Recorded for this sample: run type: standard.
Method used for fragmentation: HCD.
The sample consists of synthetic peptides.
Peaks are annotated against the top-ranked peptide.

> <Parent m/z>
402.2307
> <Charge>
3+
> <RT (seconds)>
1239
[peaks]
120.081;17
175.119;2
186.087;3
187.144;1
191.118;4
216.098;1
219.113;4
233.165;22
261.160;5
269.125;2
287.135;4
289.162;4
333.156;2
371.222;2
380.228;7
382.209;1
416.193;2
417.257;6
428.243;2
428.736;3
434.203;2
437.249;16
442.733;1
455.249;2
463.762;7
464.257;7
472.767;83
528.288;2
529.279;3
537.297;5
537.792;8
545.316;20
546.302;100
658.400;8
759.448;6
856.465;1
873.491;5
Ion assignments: y1 at 175.119, y2 at 289.162, y3 at 417.257, y4 at 545.316, y5 at 658.400, y6 at 759.448, y6++ at 380.228, y7 at 873.491, y7++ at 437.249, y8++ at 472.767, y9++ at 546.302, b2 at 261.160, y4-NH3 at 528.288, y6-H2O++ at 371.222, y7-NH3 at 856.465, y7-H2O++ at 428.243, y7-NH3++ at 428.736, y8-H2O++ at 463.762, y8-NH3++ at 464.257, y9-H2O++ at 537.297, y9-NH3++ at 537.792, b5-H2O at 529.279, a2 at 233.165, internal AN at 186.087, internal FA-CO at 191.118, internal NT at 216.098, internal FA at 219.113, internal ANT-H2O at 269.125, internal ANT at 287.135, internal FAN at 333.156, internal FANT at 434.203, imm F at 120.081
Sequence: IFANTIQKNR
Match confidence: 0.99
Other possibilities: n/a
Chemical formula: C53H89N17O15
Calculated monoisotopic mass: 1203.6724 Da
Bond coverage: 9 of 9
Observed mass: 1203.670 Da